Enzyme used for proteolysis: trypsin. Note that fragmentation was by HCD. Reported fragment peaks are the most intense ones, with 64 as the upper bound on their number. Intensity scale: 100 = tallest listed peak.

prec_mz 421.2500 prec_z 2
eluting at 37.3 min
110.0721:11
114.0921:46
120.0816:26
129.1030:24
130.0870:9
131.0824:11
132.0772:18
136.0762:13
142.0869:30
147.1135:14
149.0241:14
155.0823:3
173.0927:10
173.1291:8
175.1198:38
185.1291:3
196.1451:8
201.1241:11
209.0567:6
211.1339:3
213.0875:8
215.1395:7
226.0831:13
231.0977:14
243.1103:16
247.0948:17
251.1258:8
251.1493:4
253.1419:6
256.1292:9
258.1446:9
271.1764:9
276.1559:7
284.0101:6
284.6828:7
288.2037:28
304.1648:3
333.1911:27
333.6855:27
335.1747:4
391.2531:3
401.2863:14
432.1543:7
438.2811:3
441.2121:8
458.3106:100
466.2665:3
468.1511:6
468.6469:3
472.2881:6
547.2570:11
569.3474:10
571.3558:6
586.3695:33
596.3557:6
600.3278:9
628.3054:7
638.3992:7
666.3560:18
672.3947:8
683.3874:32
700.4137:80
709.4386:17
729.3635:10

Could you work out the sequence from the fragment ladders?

Neutral mass 840.485 Da (precursor m/z 421.2500, 2+).

Reading from the C-terminal end, the y series starts at water plus a proton (19.018):
y1 175.1198: +156.1020 = R
y2 288.2037: +113.0839 = L/I
y3 401.2863: +113.0826 = L/I
y4 458.3106: +57.0243 = G
y5 586.3695: +128.0589 = Q
y6 700.4137: +114.0442 = N
From the last y ion to the intact peptide (MH+): 141.08 = V with the terminal +42.01

b-ion ladder, read starting at the N-terminus, from a single proton (1.007):
b1 142.0869: +141.0796 = V with the terminal +42.01
b2 256.1292: +114.0423 = N
b4 441.2121: +185.0829 = tentatively A + N, or G + Q, order unknown
Gap from the last b ion to MH+ - H2O: 382.27 = a gap of unknown composition

The peptide comes out as [Acetyl]-VNQGLIR, calculated mass 840.482 Da. Note that the steps do not separate L from I.

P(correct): 99%
Fragment assignments: 458.3106 = y4, 700.4137 = y6, 114.0921 = a1, 175.1198 = y1, 586.3695 = y5, 683.3874 = y6-NH3, 142.0869 = b1, 288.2037 = y2, 243.1103 = int. NQ, 401.2863 = y3, 569.3474 = y5-NH3, 271.1764 = y2-NH3, 256.1292 = b2, 441.2121 = b4